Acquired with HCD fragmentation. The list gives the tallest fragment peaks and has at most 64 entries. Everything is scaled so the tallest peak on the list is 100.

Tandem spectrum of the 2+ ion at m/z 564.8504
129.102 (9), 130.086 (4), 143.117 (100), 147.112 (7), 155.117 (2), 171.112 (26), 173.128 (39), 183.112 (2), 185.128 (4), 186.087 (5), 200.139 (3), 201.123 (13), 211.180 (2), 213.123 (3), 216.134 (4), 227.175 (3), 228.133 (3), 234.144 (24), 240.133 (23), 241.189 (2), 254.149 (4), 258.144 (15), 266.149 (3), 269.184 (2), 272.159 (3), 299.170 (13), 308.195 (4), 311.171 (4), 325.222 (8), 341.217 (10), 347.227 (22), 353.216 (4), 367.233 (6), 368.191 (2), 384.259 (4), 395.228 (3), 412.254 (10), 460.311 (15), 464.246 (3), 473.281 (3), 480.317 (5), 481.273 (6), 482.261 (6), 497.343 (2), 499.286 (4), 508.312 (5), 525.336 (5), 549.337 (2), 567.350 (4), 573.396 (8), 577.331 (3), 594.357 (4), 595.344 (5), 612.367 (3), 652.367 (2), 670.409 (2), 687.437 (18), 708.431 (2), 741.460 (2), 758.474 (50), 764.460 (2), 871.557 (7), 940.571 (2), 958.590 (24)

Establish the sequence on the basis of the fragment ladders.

The precursor at m/z 564.8504 with charge 2+ has a neutral mass of 1127.686 Da.

y ladder from the C-terminus, baseline water + proton = 19.018:
y1 147.112: +128.094 = K
y2 234.144: +87.032 = S
y3 347.227: +113.083 = L/I
y4 460.311: +113.084 = L/I
y5 573.396: +113.085 = L/I
y6 687.437: +114.041 = N
y7 758.474: +71.037 = A
y8 871.557: +113.083 = L/I
y9 958.590: +87.033 = S
Whole peptide (MH+) minus the last y ion: 170.10 = a gap that could be A + V, or G + L/I

b series, N-terminal end first, starting from the mass of a proton (1.007):
b2 171.112: +170.105 = a gap that could be A + V, or G + L/I
b3 258.144: +87.032 = S

Partial sequence: [170.105 Da]SLANLLLSK. L = Leu or Ile.

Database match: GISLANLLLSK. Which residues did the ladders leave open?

Gap 170.105 -> GI (170.106)
Total: 1127.691 Da calculated, 1127.686 Da from the precursor.

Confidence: 0.99
Fragment annotation:
- y(1), 147.112
- y(2), 234.144
- y(3), 347.227
- y(4), 460.311
- y(5), 573.396
- y(6), 687.437
- y(7), 758.474
- y(8), 871.557
- y(9), 958.590
- b(2), 171.112
- b(3), 258.144
- y(1)-H2O, 129.102
- y(1)-NH3, 130.086
- y(2)-H2O, 216.134
- y(6)-NH3, 670.409
- y(9)-H2O, 940.571
- b(3)-H2O, 240.133
- b(4)-H2O, 353.216
- b(7)-NH3, 652.367
- b(8)-H2O, 764.460
- a(2), 143.117
- int(IS-CO), 173.128
- int(IS-H2O), 183.112
- int(LA), 185.128
- int(AN), 186.087
- int(NL-CO), 200.139
- int(IS), 201.123
- int(LL), 227.175
- int(NL), 228.133
- int(SLA-H2O), 254.149
- int(SLA), 272.159
- int(LAN), 299.170
- int(NLL), 341.217
- int(LANL), 412.254